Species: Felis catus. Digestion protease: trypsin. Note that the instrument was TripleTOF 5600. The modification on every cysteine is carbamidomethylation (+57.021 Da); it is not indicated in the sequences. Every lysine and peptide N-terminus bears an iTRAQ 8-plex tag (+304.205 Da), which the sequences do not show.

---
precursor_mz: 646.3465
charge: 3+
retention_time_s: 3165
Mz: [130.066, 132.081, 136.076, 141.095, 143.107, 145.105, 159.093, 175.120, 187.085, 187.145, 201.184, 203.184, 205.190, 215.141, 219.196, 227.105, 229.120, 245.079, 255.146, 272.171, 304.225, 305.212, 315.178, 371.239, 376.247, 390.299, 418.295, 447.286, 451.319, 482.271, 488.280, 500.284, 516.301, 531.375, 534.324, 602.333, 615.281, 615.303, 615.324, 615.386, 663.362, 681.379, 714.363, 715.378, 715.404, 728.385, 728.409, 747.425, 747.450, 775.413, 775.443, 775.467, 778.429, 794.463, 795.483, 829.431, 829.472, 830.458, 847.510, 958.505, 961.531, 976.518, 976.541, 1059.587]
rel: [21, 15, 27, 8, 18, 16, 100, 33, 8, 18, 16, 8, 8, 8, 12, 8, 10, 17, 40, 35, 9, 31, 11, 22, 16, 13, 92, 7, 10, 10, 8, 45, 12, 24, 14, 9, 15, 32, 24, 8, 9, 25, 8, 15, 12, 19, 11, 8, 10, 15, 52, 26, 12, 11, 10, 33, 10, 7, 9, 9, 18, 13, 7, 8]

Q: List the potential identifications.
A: LLDEWFTLDEVPR
Reliability: high, 99%

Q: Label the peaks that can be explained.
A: 159.093 (imm W) | 175.120 (y1) | 229.120 (int(LD)) | 255.146 (y2-NH3) | 272.171 (y2) | 305.212 (cleaved tag) | 371.239 (y3) | 390.299 (a1) | 418.295 (b1) | 482.271 (y4-H2O) | 500.284 (y4) | 531.375 (b2) | 615.303 (y5) | 728.385 (y6) | 747.450 (a4) | 775.443 (b4) | 829.431 (y7) | 958.505 (y8-H2O) | 961.531 (b5) | 976.518 (y8)